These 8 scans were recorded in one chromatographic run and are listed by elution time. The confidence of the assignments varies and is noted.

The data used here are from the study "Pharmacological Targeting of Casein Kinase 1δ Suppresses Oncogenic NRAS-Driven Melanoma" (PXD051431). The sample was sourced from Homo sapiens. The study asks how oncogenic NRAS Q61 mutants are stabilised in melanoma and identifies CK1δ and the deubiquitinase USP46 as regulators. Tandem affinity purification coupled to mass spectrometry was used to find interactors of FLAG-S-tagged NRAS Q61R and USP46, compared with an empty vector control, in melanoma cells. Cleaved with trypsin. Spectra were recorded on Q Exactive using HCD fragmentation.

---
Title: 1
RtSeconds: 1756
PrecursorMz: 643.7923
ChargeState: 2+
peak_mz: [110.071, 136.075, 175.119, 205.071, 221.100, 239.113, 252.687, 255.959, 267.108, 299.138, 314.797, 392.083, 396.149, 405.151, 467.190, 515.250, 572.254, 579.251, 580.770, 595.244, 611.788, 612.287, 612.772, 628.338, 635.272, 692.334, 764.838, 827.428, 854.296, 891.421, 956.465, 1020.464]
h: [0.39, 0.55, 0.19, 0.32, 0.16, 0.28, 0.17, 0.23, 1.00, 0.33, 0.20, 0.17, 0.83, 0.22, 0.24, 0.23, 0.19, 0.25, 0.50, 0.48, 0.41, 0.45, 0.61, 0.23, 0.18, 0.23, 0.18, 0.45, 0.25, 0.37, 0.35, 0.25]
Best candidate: [Formyl]-THEAQIQEM[Oxidation]R 85%
Monoisotopic mass: 1285.5721 Da | Observed mass: 1285.570 Da
Fragment ions: imm H at 110.07 | y1 at 175.12 | a2 at 239.11 | b2 at 267.11 | b3 at 396.15 | b4 at 467.19 | y4 at 579.25 | b5 at 595.24 | parent-64^2+ at 611.79 | parent-64^2+ isotope at 612.29 | y5-64 at 628.34 | parent-17^2+ at 635.27 | y5 at 692.33 | y7-64 at 827.43 | y7 at 891.42 | y8 at 1020.46

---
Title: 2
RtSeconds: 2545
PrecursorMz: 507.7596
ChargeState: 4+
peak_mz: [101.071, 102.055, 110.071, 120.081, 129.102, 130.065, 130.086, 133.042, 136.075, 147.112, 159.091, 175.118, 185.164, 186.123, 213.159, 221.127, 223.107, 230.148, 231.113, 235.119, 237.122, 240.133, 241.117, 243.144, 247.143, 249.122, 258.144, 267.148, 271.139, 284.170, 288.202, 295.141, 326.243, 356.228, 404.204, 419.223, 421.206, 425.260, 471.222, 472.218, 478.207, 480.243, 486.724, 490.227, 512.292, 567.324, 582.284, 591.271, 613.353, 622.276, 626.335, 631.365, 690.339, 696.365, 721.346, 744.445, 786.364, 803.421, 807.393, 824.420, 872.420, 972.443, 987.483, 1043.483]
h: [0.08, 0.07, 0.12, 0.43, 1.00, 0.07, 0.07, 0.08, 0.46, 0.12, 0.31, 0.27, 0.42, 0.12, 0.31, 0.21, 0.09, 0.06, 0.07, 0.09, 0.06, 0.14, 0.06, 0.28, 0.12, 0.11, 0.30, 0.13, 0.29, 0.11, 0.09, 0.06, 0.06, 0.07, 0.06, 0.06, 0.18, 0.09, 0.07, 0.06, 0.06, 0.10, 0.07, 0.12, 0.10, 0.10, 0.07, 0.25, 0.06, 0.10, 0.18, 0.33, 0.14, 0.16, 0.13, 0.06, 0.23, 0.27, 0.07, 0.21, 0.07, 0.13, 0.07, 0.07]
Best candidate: VGKPPFEANTYQETYKR 90%
Monoisotopic mass: 2027.0112 Da | Observed mass: 2027.009 Da
Fragment ions: imm Q at 101.07 | imm E at 102.06 | imm F at 120.08 | a2 at 129.10 | imm Y at 136.08 | y1 at 175.12 | y4^2+ at 284.17 | y6-17^2+ at 404.20 | int PPFE at 471.22 | y4 at 567.32 | y5 at 696.37 | y6-17 at 807.39 | y6 at 824.42 | y14^2+ at 872.42 | y7 at 987.48

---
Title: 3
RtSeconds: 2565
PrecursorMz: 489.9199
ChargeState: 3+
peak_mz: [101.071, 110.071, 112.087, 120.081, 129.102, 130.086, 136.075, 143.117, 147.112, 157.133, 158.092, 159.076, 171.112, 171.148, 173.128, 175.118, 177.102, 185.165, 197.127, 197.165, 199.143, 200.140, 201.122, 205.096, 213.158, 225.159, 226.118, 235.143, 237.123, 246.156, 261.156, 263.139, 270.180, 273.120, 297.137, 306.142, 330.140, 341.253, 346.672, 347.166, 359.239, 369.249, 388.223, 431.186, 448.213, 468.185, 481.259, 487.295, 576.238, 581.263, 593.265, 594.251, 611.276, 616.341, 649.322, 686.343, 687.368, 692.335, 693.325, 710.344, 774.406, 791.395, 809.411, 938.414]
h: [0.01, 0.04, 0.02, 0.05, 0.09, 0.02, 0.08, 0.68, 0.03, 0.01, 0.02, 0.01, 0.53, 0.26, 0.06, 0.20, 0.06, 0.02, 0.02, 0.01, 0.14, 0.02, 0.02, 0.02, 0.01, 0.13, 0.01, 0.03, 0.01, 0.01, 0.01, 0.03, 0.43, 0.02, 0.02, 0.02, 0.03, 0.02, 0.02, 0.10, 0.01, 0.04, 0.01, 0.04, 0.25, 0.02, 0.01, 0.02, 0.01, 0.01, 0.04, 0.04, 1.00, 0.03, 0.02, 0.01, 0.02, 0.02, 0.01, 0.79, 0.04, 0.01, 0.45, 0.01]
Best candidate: unknown
Observed mass: 1466.738 Da

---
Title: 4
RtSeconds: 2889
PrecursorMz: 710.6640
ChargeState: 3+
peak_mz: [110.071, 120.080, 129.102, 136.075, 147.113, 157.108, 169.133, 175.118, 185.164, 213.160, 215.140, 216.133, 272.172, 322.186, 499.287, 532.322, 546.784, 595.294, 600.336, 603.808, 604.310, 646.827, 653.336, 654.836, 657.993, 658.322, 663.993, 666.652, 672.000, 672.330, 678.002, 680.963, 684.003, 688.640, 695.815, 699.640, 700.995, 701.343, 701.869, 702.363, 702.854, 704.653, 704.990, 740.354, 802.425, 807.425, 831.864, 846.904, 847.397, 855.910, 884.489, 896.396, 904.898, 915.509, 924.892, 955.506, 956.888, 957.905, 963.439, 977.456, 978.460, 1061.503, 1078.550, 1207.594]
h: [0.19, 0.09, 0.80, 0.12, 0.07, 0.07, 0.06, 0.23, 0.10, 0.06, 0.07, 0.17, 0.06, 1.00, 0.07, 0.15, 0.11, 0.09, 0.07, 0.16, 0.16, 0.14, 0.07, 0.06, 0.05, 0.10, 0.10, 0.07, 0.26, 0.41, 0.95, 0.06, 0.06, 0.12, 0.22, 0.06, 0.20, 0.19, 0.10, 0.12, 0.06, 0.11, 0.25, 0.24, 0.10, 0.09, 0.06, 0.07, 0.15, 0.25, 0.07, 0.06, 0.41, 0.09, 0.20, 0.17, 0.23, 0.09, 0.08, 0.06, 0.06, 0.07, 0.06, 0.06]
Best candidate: RPLEEDFRRS[Phospho]PTEDFR 45%; alternatively RPLEEDFRRSPT[Phospho]EDFR 40%
Observed mass: 2128.970 Da
Fragment ions for the first candidate: imm F at 120.08 | y1-18 at 157.11 | y1 at 175.12 | y2 at 322.19 | y10-98^2+ at 646.83 | parent-98^3+ at 678.00 | y10^2+ at 695.82 | parent-18^3+ at 704.65 | parent-17^3+ at 704.99 | b6 at 740.35 | b14-98^2+ at 855.91 | b14^2+ at 904.90

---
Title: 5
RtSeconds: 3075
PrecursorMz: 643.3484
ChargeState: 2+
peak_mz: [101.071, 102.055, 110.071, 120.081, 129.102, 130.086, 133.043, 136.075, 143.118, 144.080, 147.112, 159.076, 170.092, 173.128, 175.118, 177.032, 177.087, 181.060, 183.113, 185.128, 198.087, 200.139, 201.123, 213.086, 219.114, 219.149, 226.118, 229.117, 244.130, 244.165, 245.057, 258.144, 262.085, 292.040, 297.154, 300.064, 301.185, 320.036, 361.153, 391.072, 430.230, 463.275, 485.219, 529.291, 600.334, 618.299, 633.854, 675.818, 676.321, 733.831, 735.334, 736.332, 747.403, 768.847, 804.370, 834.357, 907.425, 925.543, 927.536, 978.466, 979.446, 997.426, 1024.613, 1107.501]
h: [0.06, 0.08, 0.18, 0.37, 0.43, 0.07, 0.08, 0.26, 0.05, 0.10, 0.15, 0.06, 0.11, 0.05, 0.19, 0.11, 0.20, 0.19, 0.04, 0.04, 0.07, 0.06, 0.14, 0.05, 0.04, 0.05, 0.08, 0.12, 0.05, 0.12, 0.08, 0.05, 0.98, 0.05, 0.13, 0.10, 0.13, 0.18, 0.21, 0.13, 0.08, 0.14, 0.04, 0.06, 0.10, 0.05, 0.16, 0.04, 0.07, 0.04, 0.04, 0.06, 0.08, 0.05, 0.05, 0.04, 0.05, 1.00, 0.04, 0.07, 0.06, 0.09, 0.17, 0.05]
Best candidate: no confident match
Observed mass: 1284.682 Da

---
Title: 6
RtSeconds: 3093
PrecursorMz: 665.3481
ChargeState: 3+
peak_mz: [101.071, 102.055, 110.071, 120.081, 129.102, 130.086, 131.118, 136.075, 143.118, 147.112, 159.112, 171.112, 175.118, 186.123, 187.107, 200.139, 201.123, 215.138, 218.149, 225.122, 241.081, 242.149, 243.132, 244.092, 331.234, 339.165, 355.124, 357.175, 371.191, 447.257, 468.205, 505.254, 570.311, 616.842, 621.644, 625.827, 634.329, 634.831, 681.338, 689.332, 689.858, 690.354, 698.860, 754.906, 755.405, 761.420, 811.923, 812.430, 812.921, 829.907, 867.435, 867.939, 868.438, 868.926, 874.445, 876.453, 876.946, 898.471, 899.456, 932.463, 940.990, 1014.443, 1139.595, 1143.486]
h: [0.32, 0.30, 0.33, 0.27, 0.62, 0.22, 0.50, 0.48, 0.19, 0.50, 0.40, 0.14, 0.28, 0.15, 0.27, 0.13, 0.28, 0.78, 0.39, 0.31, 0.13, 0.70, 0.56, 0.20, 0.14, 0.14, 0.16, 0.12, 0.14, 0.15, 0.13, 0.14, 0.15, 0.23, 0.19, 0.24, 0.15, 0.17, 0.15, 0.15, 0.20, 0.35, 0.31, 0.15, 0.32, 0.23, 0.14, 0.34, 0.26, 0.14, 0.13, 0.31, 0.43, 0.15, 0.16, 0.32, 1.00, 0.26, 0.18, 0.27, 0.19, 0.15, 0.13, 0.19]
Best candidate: LQENLQQ[Deamidated]LQHSTNQLAK 70%; alternatively LQENLQ[Deamidated]QLQHSTNQLAK 25%
Observed mass: 1993.022 Da
Fragment ions for the first candidate: imm Q at 101.07 | imm E at 102.06 | imm H at 110.07 | y1-18 at 129.10 | y1-17 at 130.09 | y1 at 147.11 | y2-18 at 200.14 | y2-17 at 201.12 | int Q[Deamidated]L-28 at 215.14 | y2 at 218.15 | b2-17 at 225.12 | b2 at 242.15 | int Q[Deamidated]L at 243.13 | int EN at 244.09 | y3 at 331.23 | int ENL-18 at 339.17 | int ENL at 357.18 | b3 at 371.19 | b4-17 at 468.21 | y9-17^2+ at 505.25 | y10^2+ at 570.31 | y11-18^2+ at 625.83 | y11^2+ at 634.83 | y12-18^2+ at 689.86 | y12-17^2+ at 690.35 | y12^2+ at 698.86 | y13^2+ at 755.41 | y7 at 761.42 | y14^2+ at 812.43 | y15-18^2+ at 867.94 | y15-17^2+ at 868.44 | y15^2+ at 876.95 | y8 at 898.47 | y16-17^2+ at 932.46

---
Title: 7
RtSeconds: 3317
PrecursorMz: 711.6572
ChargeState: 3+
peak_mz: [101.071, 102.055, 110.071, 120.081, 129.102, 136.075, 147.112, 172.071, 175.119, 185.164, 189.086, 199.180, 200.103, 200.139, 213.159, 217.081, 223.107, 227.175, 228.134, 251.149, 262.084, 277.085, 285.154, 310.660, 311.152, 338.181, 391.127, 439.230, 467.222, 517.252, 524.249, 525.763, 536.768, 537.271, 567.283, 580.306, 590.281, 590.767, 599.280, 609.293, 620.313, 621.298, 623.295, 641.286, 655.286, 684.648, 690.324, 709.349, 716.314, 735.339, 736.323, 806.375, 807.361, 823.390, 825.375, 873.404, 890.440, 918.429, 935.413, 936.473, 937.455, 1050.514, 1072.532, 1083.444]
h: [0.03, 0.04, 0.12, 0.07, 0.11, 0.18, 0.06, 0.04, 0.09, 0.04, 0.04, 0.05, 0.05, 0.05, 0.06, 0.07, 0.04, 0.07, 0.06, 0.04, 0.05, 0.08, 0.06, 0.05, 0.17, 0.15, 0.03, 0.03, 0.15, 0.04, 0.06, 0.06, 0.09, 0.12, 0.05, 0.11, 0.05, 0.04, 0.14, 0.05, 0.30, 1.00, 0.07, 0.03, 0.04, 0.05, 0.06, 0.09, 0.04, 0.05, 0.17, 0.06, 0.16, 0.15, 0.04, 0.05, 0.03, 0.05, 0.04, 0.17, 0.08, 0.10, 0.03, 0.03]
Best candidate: SELHIENLNM[Oxidation]EADPGQ[Deamidated]YR 70%
Observed mass: 2131.950 Da
Fragment ions: imm E at 102.06 | imm H at 110.07 | imm Y at 136.08 | y1 at 175.12 | a2 at 189.09 | int NL-28 at 200.14 | b2 at 217.08 | int NL at 228.13 | int LH at 251.15 | int NM[Oxidation] at 262.08 | int M[Oxidation]E at 277.09 | y5^2+ at 311.15 | y2 at 338.18 | int NM[Oxidation]E at 391.13 | a4 at 439.23 | b4 at 467.22 | b9-17^2+ at 517.25 | y4 at 524.25 | b9^2+ at 525.76 | b5 at 580.31 | b10-18^2+ at 590.28 | b10-17^2+ at 590.77 | b10^2+ at 599.28 | y5 at 621.30 | b11-17^2+ at 655.29 | parent-64^3+ at 690.32 | b6 at 709.35 | y6 at 736.32 | y7 at 807.36 | b7 at 823.39 | b8 at 936.47 | b9 at 1050.51 | y9 at 1083.44

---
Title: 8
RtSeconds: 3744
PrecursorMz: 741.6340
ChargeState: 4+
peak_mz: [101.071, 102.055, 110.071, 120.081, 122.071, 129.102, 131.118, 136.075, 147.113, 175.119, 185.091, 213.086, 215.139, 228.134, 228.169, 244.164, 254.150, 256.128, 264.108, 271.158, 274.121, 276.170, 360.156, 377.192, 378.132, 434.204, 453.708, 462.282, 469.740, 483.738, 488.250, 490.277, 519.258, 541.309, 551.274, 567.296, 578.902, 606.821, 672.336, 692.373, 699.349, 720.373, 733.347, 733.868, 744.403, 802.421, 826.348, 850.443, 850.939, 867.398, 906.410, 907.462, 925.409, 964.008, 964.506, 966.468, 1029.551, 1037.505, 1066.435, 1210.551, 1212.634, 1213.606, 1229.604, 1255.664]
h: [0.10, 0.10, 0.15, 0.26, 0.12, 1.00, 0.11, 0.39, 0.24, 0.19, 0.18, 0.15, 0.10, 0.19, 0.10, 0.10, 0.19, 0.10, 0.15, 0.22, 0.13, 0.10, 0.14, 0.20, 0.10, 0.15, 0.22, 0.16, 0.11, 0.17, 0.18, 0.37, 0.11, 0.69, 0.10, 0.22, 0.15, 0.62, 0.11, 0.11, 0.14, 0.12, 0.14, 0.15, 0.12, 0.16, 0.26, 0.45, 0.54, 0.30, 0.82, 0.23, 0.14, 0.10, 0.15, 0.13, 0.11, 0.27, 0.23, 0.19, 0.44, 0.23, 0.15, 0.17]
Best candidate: not identified
Observed mass: 2962.507 Da